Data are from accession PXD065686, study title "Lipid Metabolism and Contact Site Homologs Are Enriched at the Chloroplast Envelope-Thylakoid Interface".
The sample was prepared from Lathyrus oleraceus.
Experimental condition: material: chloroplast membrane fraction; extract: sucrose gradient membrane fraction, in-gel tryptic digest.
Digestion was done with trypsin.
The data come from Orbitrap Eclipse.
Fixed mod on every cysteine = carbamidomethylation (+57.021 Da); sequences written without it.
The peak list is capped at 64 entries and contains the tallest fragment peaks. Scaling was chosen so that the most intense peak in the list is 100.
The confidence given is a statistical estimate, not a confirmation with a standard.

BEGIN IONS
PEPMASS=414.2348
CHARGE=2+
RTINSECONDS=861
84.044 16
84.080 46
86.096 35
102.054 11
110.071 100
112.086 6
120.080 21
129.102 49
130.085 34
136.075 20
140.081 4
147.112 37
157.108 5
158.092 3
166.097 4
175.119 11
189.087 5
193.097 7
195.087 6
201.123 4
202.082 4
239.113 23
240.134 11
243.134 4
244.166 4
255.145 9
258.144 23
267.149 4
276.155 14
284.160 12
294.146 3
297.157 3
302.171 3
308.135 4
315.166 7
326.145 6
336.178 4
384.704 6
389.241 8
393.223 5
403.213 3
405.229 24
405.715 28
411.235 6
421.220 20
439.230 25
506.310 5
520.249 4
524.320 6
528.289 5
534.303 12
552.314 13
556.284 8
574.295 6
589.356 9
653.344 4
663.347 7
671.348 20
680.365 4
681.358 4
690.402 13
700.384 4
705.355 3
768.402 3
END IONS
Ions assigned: imm E-H2O 84.044, imm K-NH3 84.080, imm L/I 86.096, imm E 102.054, imm H 110.071, y(1)-H2O 129.102, y(1)-NH3 130.085, y(1) 147.112, TS internal 189.087, SL internal 201.123, b(2) 239.113, LE internal 243.134, y(2)-H2O 258.144, y(2) 276.155, TSL-H2O internal 284.160, TSL internal 302.171, b(3)-H2O 308.135, b(3) 326.145, y(3) 389.241, p-H2O++ 405.229, a(4) 411.235, b(4)-H2O 421.220, b(4) 439.230, a(5) 524.320, b(5)-H2O 534.303, b(5) 552.314, y(5) 589.356, b(6)-H2O 663.347, b(6) 681.358, y(6) 690.402
Peptide candidates:
1. HTSLLEK (confidence 99%)
Elemental formula: C36H62N10O12; Theoretical neutral mass: 826.4549 Da; Matched intensity: 70%; Bonds covered: 6 of 6; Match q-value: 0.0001; Observed mass: 826.455 Da